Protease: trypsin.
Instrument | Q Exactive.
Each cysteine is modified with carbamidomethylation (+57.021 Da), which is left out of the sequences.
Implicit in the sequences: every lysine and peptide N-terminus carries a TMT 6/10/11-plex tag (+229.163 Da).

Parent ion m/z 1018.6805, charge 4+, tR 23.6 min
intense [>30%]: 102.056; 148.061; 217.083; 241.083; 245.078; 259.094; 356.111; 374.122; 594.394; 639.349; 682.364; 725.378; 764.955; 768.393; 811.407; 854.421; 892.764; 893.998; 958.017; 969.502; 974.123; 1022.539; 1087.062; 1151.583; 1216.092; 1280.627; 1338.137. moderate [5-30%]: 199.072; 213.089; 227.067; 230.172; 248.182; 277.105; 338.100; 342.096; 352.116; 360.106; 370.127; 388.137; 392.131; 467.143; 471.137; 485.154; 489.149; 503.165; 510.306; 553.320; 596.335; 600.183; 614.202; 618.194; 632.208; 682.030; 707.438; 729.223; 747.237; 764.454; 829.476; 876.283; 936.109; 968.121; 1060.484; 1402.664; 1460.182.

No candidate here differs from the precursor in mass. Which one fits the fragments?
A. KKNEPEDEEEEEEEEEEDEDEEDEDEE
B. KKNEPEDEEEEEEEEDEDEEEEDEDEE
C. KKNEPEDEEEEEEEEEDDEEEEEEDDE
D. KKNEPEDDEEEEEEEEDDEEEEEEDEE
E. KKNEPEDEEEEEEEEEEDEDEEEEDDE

Best fit: B
Matched fragment ions of the b and y series: 17 for A, 19 for B, 16 for C, 8 for D and 15 for E.

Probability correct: 0.99
Peak annotations: 102.06 Imm-E, 148.06 y1, 217.08 internal ED-CO, 227.07 internal ED-H2O, 230.17 cleaved tag, 245.08 internal ED, 259.09 y2-H2O, 277.11 y2, 342.10 internal DED-H2O, 360.11 internal DED, 370.13 internal EEE-H2O, 374.12 y3-H2O, 388.14 internal EEE, 392.13 y3, 489.15 internal EDED, 503.17 y4-H2O, 510.31 b7+++, 553.32 b8+++, 594.39 b4++, 596.34 b9+++, 618.19 y5-H2O, 639.35 b10+++, 682.36 b11+++, 707.44 b6++, 725.38 b12+++, 747.24 y6-H2O, 764.96 b7++, 768.39 b13+++, 811.41 b14+++, 829.48 b8++, 854.42 b15+++, 876.28 y7-H2O, 892.76 b16+++, 894.00 b9++, 974.12 b18+++